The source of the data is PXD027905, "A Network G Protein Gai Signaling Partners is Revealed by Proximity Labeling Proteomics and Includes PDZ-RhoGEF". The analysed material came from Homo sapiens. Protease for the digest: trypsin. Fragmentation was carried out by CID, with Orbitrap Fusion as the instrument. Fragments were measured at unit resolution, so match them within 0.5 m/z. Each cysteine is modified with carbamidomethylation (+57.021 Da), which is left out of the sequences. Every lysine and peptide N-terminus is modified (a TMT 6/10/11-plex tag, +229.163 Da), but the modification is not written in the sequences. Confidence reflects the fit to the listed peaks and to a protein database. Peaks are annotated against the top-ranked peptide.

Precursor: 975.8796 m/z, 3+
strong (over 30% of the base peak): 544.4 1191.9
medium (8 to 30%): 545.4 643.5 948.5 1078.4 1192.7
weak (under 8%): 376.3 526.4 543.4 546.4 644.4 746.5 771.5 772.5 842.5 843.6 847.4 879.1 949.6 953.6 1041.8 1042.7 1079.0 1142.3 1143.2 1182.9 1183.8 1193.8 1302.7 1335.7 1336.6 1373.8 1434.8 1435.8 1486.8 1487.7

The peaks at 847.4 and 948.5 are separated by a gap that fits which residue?
A difference of 101.1 is observed; it matches threonine (T), residue mass 101.0.

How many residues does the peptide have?
A total of 25 residues.

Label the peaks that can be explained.
y1 +K 376.3
y3 +PA 544.4
y4 +V 643.5
y5 +Q 771.5
y6 +A 842.5
b6 847.4
b7 +T 948.5
b11 1302.7
b12 +A 1373.8
b13 +L 1486.8
b16 2+ +AQA 879.1
b20 2+ 1078.4
b21 2+ +Q 1142.3
b22 2+ +V 1191.9
y3 iso1 545.4
y4 iso1 644.4
y5 iso1 772.5
y6 iso1 843.6
b7 iso1 949.6
b13 iso1 1487.7

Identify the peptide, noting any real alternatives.
MQGSITTPGSIALAQAQAQAQVPAK (99%)

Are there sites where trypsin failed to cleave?
None were missed.

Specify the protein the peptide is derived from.
CCR4-NOT transcription complex subunit 1 (CNOT1, A5YKK6), residues 1005 to 1029.

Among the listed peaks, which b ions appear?
b6, b7, b11, b12, b13, b16, b20, b21 and b22.